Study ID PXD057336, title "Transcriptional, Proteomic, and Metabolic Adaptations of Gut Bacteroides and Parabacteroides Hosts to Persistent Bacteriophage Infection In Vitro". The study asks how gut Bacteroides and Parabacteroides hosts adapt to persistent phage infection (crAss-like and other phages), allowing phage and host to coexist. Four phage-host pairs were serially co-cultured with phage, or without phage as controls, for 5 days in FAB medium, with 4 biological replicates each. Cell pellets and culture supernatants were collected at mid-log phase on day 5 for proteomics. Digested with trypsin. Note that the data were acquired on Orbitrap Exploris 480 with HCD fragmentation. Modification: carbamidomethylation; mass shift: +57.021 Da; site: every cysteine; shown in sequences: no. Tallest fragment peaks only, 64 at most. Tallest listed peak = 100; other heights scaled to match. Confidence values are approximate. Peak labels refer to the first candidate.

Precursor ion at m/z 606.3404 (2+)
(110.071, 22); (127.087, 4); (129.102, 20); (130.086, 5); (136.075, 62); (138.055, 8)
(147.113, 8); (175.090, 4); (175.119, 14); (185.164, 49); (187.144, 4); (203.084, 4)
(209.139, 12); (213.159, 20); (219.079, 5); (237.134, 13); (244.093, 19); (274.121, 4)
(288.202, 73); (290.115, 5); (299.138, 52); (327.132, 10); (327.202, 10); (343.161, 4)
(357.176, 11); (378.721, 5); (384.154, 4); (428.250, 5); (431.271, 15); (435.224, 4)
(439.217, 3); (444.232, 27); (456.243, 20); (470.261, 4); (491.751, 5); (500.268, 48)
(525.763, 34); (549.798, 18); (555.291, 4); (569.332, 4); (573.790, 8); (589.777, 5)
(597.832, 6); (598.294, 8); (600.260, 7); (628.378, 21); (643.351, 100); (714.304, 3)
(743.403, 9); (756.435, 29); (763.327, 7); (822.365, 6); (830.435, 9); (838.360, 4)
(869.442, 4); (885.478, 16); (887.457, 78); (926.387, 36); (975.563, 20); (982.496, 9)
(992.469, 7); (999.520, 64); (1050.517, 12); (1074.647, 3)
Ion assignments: y1 +R (175.119); y3 +KQ (431.271); y5 +PD (643.351); y6 +L (756.435); y6++ (378.721); y7 +E (885.478); y8 +N (999.520); y8++ (500.268); y9++ +V (549.798); b2 +LV (213.159); b3 +N (327.202); b4 +E (456.243); b5 +L (569.332); y8-NH3 (982.496); y8-NH3++ (491.751); b4-NH3 (439.217); a2 (185.164); a4 (428.250); precursor-NH3++ (597.832); int VNE (343.161); int NEL (357.176)
Proposed sequence: LVNELPDKQR
Reliability: almost certain
Close rivals: n/a
Modifications: none; Chemical formula: C52H90N16O17